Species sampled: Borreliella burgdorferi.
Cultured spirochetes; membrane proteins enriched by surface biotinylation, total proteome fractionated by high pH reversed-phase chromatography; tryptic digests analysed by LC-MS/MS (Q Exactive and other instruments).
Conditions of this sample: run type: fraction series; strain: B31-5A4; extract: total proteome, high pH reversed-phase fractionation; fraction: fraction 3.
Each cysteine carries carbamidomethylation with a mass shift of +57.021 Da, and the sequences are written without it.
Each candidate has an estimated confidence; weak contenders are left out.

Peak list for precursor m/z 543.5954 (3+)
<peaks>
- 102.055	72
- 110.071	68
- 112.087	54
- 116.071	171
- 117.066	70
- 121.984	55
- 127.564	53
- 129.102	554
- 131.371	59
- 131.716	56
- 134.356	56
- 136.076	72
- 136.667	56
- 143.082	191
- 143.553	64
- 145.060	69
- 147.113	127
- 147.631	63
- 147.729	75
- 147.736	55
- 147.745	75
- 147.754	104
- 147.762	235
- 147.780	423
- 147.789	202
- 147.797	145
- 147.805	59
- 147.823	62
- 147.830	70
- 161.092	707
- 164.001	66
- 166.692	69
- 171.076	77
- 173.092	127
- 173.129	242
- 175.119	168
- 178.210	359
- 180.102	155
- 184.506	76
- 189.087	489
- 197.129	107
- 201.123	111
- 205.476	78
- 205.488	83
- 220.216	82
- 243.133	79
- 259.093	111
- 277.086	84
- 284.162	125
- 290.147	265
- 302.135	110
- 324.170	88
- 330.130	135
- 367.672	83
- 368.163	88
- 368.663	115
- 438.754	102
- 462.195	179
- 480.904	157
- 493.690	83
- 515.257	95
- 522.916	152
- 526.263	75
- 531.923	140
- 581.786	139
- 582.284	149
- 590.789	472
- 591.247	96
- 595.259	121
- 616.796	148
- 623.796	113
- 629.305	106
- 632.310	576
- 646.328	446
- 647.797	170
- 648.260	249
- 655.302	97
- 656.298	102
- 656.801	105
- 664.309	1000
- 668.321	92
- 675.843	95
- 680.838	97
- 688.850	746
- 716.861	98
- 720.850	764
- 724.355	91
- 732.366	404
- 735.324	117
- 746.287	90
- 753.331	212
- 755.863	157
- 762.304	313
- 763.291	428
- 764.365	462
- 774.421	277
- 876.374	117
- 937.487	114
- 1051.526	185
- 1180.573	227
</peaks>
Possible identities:
1. TSLM(ox)ENYKNNRDK - 99%
PTMs: oxidation on M4
Calculated mass: 1627.7624 Da
Precursor mass error: +1.2 ppm
Bonds covered: 9 of 12
Stretches of unproven order: N9-D12
Annotated peaks: 147.113 y1, 646.328 y5, 774.421 y6, 937.487 y7, 1051.526 y8, 526.263 y8^2, 1180.573 y9, 590.789 y9^2, 664.309 y10^2, 720.850 y11^2, 480.904 y11^3, 764.365 y12^2, 189.087 b2, 129.102 y1-H2O, 515.257 y4-NH3, 629.305 y5-NH3, 581.786 y9-H2O^2, 632.310 y10-CH4SO^2, 655.302 y10-H2O^2, 688.850 y11-CH4SO^2, 732.366 y12-CH4SO^2, 171.076 b2-H2O, 284.162 b3-H2O, 161.092 a2, 102.055 imm. E, 112.087 imm. R-NH3, 136.076 imm. Y, 582.284 y9-H2O^2 13C